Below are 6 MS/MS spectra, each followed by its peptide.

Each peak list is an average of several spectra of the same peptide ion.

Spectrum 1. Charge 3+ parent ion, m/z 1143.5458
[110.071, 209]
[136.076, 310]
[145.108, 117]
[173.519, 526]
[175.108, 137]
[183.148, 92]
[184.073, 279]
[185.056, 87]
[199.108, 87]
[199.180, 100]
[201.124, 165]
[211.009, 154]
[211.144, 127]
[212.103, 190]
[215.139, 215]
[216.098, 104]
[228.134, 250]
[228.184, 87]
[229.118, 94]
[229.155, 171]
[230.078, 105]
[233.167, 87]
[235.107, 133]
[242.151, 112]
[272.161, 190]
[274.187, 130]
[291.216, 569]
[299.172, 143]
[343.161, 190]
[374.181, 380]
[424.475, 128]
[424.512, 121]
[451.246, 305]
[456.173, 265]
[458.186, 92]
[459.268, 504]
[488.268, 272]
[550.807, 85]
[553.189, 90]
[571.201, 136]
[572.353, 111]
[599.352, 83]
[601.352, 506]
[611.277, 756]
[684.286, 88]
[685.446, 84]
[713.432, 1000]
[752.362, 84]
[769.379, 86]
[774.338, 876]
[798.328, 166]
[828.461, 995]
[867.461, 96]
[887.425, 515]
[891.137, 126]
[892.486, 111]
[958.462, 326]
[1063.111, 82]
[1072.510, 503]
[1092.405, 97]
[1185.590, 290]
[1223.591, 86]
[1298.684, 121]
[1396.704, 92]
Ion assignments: 291.216 y1 +K[iTRAQ4plex] | 451.246 y2 +C[Carbamidomethyl] | 611.277 y3 +C[Carbamidomethyl] | 774.338 y4 +Y | 887.425 y5 +L | 958.462 y6 +A | 1072.510 y7 +N | 1185.590 y8 +L | 1298.684 y9 +L | 374.181 b2 +[iTRAQ4plex]-DN | 713.432 b5 +ILI | 828.461 b6 +D | 1396.704 b11 | 274.187 y1-NH3 | 459.268 a3 | 685.446 a5 | 201.124 int ID-CO | 212.103 int PN | 228.134 int NI | 229.118 int ID | 230.078 int ND | 299.172 int LNA | 343.161 int DLN | 456.173 int DPNE | 458.186 int DLND | 136.076 imm. Y | 145.108 intact tag
Sequence: [iTRAQ4plex]-DNILIDPNEDLNDFENDLLNALYC[Carbamidomethyl]C[Carbamidomethyl]K[iTRAQ4plex]
Certainty: 99%
Mods: an iTRAQ 4-plex tag on the N-terminus, carbamidomethylation on C24, carbamidomethylation on C25 and an iTRAQ 4-plex tag on K26; Calculated mass: 3427.6156 Da; Cleavages seen: 13 of 25

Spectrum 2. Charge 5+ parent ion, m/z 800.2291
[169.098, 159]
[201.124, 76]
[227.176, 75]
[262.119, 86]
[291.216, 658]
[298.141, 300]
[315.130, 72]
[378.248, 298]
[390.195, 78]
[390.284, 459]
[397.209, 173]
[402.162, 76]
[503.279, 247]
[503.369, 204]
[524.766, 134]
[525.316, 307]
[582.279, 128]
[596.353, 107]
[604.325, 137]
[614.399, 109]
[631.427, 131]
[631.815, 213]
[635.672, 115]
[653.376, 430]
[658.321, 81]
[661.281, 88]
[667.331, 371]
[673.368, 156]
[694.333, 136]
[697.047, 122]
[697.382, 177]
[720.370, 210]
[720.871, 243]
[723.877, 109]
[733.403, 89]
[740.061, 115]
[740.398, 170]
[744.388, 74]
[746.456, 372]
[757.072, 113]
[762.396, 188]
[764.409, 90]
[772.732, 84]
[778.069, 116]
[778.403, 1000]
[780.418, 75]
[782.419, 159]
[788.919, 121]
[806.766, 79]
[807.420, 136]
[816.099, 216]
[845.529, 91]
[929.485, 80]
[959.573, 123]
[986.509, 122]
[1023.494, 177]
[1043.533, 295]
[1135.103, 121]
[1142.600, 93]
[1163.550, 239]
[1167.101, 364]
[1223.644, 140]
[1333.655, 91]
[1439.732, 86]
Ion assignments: 291.216 y1 +K[iTRAQ4plex] | 390.284 y2 +V | 503.369 y3 +I | 631.427 y4 +Q | 746.456 y5 +D | 845.529 y6 +V | 959.573 y7 +N | 788.919 b11²⁺ | 635.672 b14³⁺ +LNT | 673.368 b15³⁺ +L | 697.047 b16³⁺ +A | 740.061 b17³⁺ +E | 1167.101 b18²⁺ +D | 778.403 b18³⁺ | 1223.644 b19²⁺ +L | 816.099 b19³⁺ | 614.399 y4-NH3 | 744.388 b5-NH3 | 201.124 int LS | 227.176 int LL | 262.119 int FN | 697.382 b16³⁺ M+1 | 740.398 b17³⁺ M+1
Sequence: [iTRAQ4plex]-EM[Oxidation]LAREDALK[iTRAQ4plex]DLNTLAEDLLSSGTFNVDQIVK[iTRAQ4plex]
Certainty: 90%
Mods: an iTRAQ 4-plex tag on the N-terminus, oxidation on M2, an iTRAQ 4-plex tag on K10 and an iTRAQ 4-plex tag on K32; Calculated mass: 3996.1091 Da; Cleavages seen: 14 of 31

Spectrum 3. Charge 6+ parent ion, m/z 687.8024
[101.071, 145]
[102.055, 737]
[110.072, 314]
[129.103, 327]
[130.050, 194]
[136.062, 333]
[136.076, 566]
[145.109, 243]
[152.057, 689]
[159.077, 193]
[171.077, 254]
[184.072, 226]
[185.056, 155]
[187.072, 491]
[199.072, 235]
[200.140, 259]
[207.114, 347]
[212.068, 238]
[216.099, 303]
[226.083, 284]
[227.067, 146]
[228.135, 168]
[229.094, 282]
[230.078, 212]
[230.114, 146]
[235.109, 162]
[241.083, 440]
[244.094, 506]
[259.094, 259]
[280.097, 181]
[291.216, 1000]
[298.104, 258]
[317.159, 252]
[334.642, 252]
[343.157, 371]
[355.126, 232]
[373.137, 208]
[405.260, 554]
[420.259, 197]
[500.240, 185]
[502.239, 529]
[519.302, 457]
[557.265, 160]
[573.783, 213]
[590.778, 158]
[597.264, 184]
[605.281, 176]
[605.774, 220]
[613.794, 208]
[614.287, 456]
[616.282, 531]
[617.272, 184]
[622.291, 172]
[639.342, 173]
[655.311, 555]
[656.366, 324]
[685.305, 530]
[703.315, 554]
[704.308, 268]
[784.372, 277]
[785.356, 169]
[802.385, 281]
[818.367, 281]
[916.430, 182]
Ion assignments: 291.216 y1 +K[iTRAQ4plex] | 405.260 y2 +N | 519.302 y3 +N | 656.366 y4 +H | 613.794 y9²⁺ | 317.159 b2 +[iTRAQ4plex]-GD | 502.239 b4 +AN | 616.282 b5 +N | 703.315 b6 +S | 802.385 b7 +V | 916.430 b8 +N | 639.342 y4-NH3 | 605.281 y9-NH3²⁺ | 685.305 b6-H2O | 784.372 b7-H2O | 785.356 b7-NH3 | 226.083 int GEG-H2O | 244.094 int GEG | 355.126 int NEE-H2O | 373.137 int NEE | 101.071 imm. Q | 102.055 imm. E | 110.072 imm. H | 145.109 intact tag | 605.774 y9-NH3²⁺ M+1 | 704.308 b6 M+1
Sequence: [iTRAQ4plex]-GDANNSVNTQEGEGEEESFSANEENINNNNNHNNK[iTRAQ4plex]
Certainty: 90%
Mods: an iTRAQ 4-plex tag on the N-terminus and an iTRAQ 4-plex tag on K35; Calculated mass: 4120.7706 Da; Cleavages seen: 11 of 34

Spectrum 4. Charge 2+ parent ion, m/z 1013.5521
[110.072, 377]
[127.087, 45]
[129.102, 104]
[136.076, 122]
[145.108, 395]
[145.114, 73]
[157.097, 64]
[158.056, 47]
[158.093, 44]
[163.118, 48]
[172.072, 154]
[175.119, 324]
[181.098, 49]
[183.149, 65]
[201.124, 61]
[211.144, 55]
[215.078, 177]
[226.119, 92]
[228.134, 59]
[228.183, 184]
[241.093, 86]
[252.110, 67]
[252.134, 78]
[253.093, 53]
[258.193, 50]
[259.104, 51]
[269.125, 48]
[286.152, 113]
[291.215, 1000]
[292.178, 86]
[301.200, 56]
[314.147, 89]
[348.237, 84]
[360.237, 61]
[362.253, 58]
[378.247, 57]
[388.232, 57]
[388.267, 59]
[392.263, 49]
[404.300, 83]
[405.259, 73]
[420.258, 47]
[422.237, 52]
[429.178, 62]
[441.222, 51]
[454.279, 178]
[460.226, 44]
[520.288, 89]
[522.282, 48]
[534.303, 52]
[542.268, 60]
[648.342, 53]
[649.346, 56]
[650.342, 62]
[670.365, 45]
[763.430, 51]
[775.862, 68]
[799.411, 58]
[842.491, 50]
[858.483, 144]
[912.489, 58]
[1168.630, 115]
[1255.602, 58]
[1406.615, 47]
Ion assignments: 291.215 y1 +K[iTRAQ4plex] | 534.303 y3 +QD | 648.342 y4 +N | 858.483 y6 +PL | 292.178 b1 +[iTRAQ4plex]-F | 520.288 b3 +VE | 1168.630 b7 | 388.232 y2-H2O | 649.346 b4-H2O | 145.108 intact tag
Sequence: [iTRAQ4plex]-FVEFNK[iTRAQ4plex]DPLNQDK[iTRAQ4plex]
Certainty: 99%
Mods: an iTRAQ 4-plex tag on the N-terminus, an iTRAQ 4-plex tag on K6 and an iTRAQ 4-plex tag on K13; Calculated mass: 2025.0897 Da; Cleavages seen: 6 of 12

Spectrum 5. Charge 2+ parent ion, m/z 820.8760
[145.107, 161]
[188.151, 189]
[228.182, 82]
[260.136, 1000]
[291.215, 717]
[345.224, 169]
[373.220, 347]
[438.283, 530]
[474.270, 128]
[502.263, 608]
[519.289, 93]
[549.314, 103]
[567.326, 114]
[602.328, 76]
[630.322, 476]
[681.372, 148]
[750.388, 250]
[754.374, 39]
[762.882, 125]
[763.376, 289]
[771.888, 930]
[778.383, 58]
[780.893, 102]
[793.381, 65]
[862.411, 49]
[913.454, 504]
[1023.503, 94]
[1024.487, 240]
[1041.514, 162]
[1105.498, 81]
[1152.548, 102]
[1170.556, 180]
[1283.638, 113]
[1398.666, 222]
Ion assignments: 291.215 y1 +K[iTRAQ4plex] | 438.283 y2 +F | 567.326 y3 +E | 681.372 y4 +N | 260.136 b1 +[iTRAQ4plex]-D | 373.220 b2 +I | 502.263 b3 +E | 630.322 b4 +Q | 793.381 b5 +Y | 549.314 y3-H2O | 750.388 y5-H3PO4 | 913.454 y6-H3PO4 | 1041.514 y7-H3PO4 | 1170.556 y8-H3PO4 | 1283.638 y9-H3PO4 | 862.411 b6-H3PO4 | 1105.498 b8-H3PO4 | 345.224 a2 | 474.270 a3 | 602.328 a4 | 771.888 precursor-H3PO4²⁺ | 145.107 intact tag
Sequence: [iTRAQ4plex]-DIEQYS[Phospho]NEFK[iTRAQ4plex]
Certainty: 99%
Mods: an iTRAQ 4-plex tag on the N-terminus, phosphorylation on S6 and an iTRAQ 4-plex tag on K10; Calculated mass: 1639.7375 Da; Cleavages seen: 9 of 9

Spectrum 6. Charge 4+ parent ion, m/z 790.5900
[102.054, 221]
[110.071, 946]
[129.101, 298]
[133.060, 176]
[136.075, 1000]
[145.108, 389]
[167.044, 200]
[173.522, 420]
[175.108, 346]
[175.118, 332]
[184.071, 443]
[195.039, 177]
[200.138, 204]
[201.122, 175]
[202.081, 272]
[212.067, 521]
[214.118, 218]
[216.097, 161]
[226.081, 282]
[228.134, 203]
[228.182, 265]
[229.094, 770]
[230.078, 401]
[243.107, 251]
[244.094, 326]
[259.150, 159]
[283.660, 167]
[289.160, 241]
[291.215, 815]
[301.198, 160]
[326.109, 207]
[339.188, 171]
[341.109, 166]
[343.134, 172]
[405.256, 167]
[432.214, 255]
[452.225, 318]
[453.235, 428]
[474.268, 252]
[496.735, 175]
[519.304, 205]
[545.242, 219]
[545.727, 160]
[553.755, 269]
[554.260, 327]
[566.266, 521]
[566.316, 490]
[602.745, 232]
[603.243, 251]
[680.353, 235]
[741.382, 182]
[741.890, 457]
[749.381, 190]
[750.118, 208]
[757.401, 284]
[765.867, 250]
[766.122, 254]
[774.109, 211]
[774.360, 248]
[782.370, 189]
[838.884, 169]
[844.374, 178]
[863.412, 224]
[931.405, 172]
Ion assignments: 175.118 y1 +R | 289.160 y2 +N | 452.225 y3 +Y | 566.266 y4 +N | 339.188 b2 +[iTRAQ4plex]-GH | 453.235 b3 +N | 566.316 b4 +I | 283.660 b4²⁺ | 680.353 b5 +N | 545.727 b8²⁺ +S[Phospho]NE | 602.745 b9²⁺ +N | 749.381 b6-H3PO4 | 863.412 b7-H3PO4 | 432.214 b7-H3PO4²⁺ | 496.735 b8-H3PO4²⁺ | 553.755 b9-H3PO4²⁺ | 838.884 b14-H3PO4²⁺ | 343.134 int NNN | 102.054 imm. E | 110.071 imm. H | 136.075 imm. Y | 145.108 intact tag | 554.260 b9-H3PO4²⁺ M+1 | 603.243 b9²⁺ M+1
Sequence: [iTRAQ4plex]-GHNINS[Phospho]NENVNQNDLNNNSNYNYNR
Certainty: 99%
Mods: an iTRAQ 4-plex tag on the N-terminus and phosphorylation on S6; Calculated mass: 3158.3309 Da; Cleavages seen: 10 of 24; Species: Plasmodium falciparum

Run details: The sample was taken from Plasmodium falciparum. These are HCD spectra.